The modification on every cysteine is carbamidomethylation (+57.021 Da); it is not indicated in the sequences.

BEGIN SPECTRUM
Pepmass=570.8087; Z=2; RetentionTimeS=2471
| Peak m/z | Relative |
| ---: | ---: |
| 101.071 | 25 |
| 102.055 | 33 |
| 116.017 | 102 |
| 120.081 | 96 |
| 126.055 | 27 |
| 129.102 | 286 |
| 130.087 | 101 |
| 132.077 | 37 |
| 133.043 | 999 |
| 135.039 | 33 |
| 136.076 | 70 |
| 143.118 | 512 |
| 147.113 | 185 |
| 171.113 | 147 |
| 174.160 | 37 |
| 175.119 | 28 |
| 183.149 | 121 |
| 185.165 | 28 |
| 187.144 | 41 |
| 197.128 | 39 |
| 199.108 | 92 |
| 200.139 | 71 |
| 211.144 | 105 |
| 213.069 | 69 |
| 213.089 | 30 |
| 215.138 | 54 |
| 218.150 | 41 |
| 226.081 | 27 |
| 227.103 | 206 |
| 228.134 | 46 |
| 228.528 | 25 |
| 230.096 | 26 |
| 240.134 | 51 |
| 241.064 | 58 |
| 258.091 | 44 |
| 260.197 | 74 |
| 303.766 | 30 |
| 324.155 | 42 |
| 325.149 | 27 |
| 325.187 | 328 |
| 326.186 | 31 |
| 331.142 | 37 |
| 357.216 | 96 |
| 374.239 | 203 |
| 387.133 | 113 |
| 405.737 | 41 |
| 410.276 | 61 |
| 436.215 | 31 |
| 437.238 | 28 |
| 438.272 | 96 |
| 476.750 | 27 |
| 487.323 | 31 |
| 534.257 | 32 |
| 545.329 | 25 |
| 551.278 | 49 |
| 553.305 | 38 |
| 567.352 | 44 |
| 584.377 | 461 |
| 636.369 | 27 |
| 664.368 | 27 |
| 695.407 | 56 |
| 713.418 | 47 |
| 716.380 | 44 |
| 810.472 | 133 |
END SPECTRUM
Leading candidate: GICPEPINLK - confident
Monoisotopic mass: 1139.6009 Da
Bonds covered: 8 of 9
Protein match: dynamin GTPase (Drp1, Q8IHG0)
Protein positions: 123-132
Interpreted peaks:
* 147.113 = y1 +K
* 260.197 = y2 +L
* 374.239 = y3 +N
* 487.323 = y4 +I
* 584.377 = y5 +P
* 713.418 = y6 +E
* 357.216 = y6++
* 810.472 = y7 +P
* 405.737 = y7++
* 171.113 = b2 +GI
* 331.142 = b3 +C
* 129.102 = y1-H2O
* 130.087 = y1-NH3
* 567.352 = y5-NH3
* 695.407 = y6-H2O
* 476.750 = y8-H2O++
* 143.118 = a2
* 324.155 = internal PEP
* 325.187 = internal PIN
* 387.133 = internal CPE
* 437.238 = internal PEPI
* 438.272 = internal PINL
* 664.368 = internal PEPINL
* 102.055 = imm. E
* 133.043 = imm. C(cam)

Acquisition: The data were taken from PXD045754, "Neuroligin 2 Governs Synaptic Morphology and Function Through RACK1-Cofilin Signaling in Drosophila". The sample was taken from Drosophila melanogaster. Sample conditions: extract: affinity pull-down. Digestion was done with trypsin. The peptide ions were fragmented by HCD; the mass spectrometer was Q Exactive.